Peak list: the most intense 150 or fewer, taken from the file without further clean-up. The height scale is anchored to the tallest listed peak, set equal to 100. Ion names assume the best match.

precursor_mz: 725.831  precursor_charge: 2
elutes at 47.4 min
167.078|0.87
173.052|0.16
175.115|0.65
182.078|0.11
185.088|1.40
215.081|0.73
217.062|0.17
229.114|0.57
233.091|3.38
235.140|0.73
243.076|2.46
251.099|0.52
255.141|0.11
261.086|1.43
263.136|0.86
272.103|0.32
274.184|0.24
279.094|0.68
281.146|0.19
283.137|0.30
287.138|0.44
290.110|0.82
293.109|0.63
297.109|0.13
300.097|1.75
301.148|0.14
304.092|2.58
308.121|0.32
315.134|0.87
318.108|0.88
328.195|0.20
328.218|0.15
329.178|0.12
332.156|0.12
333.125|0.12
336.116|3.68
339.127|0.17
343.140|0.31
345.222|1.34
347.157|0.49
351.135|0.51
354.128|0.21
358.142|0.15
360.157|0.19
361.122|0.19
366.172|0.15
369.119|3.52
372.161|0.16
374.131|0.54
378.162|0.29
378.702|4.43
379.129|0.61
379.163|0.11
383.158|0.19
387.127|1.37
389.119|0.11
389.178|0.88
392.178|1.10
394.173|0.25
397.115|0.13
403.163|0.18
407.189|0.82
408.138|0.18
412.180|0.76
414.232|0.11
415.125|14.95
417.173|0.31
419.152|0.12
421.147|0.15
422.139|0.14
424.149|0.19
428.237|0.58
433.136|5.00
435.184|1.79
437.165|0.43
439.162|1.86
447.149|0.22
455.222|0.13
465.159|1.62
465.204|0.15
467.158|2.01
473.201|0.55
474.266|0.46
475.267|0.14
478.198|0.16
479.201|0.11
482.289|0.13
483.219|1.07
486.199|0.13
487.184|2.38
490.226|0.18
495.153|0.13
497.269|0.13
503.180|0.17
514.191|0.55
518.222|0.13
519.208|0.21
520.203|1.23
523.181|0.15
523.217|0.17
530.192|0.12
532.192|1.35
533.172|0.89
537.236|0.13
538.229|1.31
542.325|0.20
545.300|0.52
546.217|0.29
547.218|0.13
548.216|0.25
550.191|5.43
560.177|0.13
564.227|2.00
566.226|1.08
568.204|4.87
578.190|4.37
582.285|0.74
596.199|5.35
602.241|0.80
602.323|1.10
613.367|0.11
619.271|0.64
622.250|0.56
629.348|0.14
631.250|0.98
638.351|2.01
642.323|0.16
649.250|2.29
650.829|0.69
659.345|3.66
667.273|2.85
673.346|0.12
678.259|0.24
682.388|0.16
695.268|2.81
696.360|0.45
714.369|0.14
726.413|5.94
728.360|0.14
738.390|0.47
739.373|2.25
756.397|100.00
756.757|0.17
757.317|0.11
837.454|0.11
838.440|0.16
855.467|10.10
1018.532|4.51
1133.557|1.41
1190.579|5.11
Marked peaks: 274.184 is y2, 345.222 is y3, 474.266 is y4, 545.300 is y5, 602.323 is y6, 659.345 is y7, 756.397 is y8, 378.702 is y8++, 855.467 is y9, 428.237 is y9++, 1018.532 is y10, 1133.557 is y11, 1190.579 is y12, 261.086 is b2, 318.108 is b3, 433.136 is b4, 596.199 is b5, 695.268 is b6, 328.195 is y3-NH3, 642.323 is y7-NH3, 738.390 is y8-H2O, 739.373 is y8-NH3, 837.454 is y9-H2O, 838.440 is y9-NH3, 243.076 is b2-H2O, 300.097 is b3-H2O, 415.125 is b4-H2O, 578.190 is b5-H2O, 233.091 is a2, 568.204 is a5, 667.273 is a6, 279.094 is DY internal, 283.137 is PGGA internal, 336.116 is GDY internal, 378.162 is DYV internal, 412.180 is PGGAE internal, 435.184 is GDYV internal, 467.158 is MGDY internal, 483.219 is PGGAEA internal, 379.163 is DYV internal 13C, 475.267 is y4 13C
Hits:
#1 EMGDYVPGGAEAVR [firm, 99%]
PTMs: none; Calculated mass: 1449.6558 Da; Share of listed intensity explained: 74%; Cleavages seen: 11 of 13; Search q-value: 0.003; Specificity: one end was not made by the enzyme

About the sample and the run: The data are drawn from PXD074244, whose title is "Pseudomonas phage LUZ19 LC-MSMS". The sample was prepared from Pseudomonas phage LUZ19. Protease used: trypsin. Instrument: impact II.